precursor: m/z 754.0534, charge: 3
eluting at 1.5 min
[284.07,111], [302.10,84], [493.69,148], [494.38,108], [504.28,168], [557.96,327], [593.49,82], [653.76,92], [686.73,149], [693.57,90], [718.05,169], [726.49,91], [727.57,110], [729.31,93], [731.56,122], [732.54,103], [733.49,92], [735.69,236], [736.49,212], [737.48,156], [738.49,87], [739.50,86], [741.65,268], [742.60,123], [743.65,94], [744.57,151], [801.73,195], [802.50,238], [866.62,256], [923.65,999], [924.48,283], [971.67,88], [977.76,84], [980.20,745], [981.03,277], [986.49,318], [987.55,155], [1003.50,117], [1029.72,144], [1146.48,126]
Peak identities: 986.49 y9, 557.96 y10²⁺, 593.49 y11²⁺, 866.62 y16²⁺, 923.65 y17²⁺, 980.20 y18²⁺, 1029.72 y19²⁺, 302.10 b3, 1146.48 b11, 284.07 b3-H2O, 686.73 b13²⁺ or y19³⁺, 987.55 y9 M+1
First choice: DSVINEGFNVAKPWADAVISK (prob. 90%)
PTMs: none; Elemental formula: C102H158N26O32; Calculated monoisotopic mass: 2259.1535 Da; Precursor mass error: -6.7 ppm; Share of listed intensity explained: 46%; Cleavages seen: 7 of 20; Measured neutral mass: 2259.138 Da

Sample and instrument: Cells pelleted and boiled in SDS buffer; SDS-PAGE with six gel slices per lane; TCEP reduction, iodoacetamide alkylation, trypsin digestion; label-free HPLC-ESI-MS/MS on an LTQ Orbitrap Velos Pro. Protein digestion was performed with trypsin. Measurements were performed with LTQ Orbitrap Velos as the instrument. Fragment m/z values are accurate only to about 0.5.